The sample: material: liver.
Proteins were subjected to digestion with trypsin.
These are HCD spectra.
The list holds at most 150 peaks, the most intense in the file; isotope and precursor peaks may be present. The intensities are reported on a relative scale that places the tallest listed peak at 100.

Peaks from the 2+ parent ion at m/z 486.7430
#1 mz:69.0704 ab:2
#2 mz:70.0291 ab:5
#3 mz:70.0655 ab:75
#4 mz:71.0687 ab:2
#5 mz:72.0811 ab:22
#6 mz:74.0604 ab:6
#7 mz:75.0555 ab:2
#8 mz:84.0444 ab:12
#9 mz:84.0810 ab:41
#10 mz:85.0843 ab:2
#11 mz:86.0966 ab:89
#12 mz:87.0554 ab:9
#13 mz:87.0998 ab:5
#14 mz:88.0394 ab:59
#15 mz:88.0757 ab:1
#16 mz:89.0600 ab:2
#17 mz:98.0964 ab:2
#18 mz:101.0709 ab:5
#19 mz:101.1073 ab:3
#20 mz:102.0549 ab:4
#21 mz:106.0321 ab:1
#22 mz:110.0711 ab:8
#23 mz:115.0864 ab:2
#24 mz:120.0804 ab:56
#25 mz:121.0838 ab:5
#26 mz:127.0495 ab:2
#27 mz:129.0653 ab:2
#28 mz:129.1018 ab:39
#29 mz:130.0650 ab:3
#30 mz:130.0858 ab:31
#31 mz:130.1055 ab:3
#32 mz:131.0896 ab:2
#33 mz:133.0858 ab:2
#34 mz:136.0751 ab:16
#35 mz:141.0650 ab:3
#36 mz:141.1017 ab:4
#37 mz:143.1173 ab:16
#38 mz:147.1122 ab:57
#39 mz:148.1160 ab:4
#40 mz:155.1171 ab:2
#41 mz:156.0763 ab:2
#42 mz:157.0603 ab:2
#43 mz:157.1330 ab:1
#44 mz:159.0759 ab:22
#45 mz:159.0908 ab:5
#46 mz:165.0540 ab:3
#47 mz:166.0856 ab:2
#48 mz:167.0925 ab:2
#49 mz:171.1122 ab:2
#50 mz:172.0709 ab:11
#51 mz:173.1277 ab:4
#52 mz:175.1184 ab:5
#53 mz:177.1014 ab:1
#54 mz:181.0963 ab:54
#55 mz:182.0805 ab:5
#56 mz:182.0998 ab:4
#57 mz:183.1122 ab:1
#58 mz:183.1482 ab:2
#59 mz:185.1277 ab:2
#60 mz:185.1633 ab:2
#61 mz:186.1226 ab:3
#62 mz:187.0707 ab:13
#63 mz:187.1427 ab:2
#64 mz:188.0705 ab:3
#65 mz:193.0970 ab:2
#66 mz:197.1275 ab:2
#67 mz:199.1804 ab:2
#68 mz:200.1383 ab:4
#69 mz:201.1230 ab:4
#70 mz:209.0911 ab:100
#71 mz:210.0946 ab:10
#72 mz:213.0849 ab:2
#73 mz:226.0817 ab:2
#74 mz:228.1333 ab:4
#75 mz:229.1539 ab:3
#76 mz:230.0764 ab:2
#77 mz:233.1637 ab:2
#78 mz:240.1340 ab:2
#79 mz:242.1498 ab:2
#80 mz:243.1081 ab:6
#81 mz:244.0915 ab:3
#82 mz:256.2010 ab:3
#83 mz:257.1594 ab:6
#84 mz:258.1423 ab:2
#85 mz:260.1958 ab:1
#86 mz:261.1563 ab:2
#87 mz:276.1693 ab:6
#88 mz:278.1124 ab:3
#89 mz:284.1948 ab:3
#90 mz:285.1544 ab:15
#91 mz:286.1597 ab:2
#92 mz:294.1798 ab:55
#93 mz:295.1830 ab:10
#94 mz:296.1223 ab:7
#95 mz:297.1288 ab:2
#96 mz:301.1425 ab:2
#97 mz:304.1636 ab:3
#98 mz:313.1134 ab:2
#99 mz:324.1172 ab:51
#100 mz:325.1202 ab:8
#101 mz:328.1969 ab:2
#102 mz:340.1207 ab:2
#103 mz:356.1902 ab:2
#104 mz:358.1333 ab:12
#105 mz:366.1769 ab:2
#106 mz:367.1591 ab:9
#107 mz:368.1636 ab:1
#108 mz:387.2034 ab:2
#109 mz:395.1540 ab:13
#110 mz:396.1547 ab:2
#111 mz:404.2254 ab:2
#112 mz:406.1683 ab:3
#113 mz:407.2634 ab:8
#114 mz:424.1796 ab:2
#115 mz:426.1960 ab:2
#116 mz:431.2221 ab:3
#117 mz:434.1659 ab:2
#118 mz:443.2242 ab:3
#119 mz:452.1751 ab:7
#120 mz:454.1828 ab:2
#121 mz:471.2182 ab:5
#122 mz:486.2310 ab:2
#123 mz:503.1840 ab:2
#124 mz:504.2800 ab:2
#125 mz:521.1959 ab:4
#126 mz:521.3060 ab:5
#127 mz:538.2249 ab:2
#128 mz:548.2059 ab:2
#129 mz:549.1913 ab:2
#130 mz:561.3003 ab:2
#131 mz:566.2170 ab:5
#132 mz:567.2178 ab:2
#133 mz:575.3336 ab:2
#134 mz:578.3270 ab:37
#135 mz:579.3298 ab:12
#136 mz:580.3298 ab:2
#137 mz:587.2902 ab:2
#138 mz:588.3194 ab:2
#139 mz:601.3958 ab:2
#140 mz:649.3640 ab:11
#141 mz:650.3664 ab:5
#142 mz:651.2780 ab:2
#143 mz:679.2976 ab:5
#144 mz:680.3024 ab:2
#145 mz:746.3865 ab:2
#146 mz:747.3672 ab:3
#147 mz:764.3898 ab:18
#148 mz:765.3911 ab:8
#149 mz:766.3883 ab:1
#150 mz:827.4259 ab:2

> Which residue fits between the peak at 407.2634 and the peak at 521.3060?
Gap of 114.0426 observed, consistent with residue mass 114.0429 for asparagine (N).

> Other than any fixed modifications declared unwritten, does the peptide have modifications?
Yep: cyclisation to pyroglutamate on the N-terminus.

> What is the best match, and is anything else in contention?
1) (-17.03)-QPDAGNIFK [almost certain, 99%]

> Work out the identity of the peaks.
209.0911 b2
86.0966 L/I immonium
70.0655 P immonium
88.0394 D immonium
147.1122 y1
120.0804 F immonium
294.1798 y2
181.0963 a2
324.1172 b3
84.0810 K-NH3 immonium
129.1018 y1-H2O
578.3270 y5
130.0858 y1-NH3
159.0759 int(DA-CO)
764.3898 y7
285.1544 int(GNI)
395.1540 b4
187.0707 int(DA)
84.0444 a1
579.3298 y5 iso1
358.1333 int(DAGN)
649.3640 y6
172.0709 int(GN)
295.1830 y2 iso1
210.0946 b2 iso1
367.1591 a4
87.0554 N immonium
325.1202 b3 iso1
407.2634 y3
765.3911 y7 iso1
452.1751 b5
296.1223 a3
243.1081 int(AGN)
276.1693 y2-H2O
101.0709 Q immonium
566.2170 b6
679.2976 b7
521.3060 y4
650.3664 y6 iso1
121.0838 F immonium iso1
87.0998 L/I immonium iso1
182.0998 a2 iso1
200.1383 int(NI-CO)
228.1333 int(NI)
148.1160 y1 iso1
101.1073 K immonium
130.1055 y1-H2O iso1
244.0915 int(DAG)
747.3672 y7-NH3
431.2221 y8 2+
71.0687 P immonium iso1
548.2059 b6-H2O
680.3024 b7 iso1
561.3003 y5-NH3
356.1902 int(AGNI)
261.1563 y4 2+
434.1659 b5-H2O
396.1547 b4 iso1
85.0843 K-NH3 immonium iso1
213.0849 int(PD)
286.1597 int(GNI) iso1
297.1288 a3 iso1
567.2178 b6 iso1
129.0653 int(AG)
580.3298 y5 iso2
131.0896 y1-NH3 iso1
504.2800 y4-NH3
746.3865 y7-H2O
424.1796 a5
549.1913 b6-NH3
538.2249 a6
368.1636 a4 iso1
766.3883 y7 iso2

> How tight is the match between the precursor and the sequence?
By calculation the m/z is 486.7429, which means an error of +0.2 ppm.

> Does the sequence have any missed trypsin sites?
Count: 0.

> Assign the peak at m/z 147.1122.
m/z 147.1122 is y1: the last residue (K), charge 1+.

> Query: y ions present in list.
y1, y2, y3, y4, y5, y6, y7 and y8.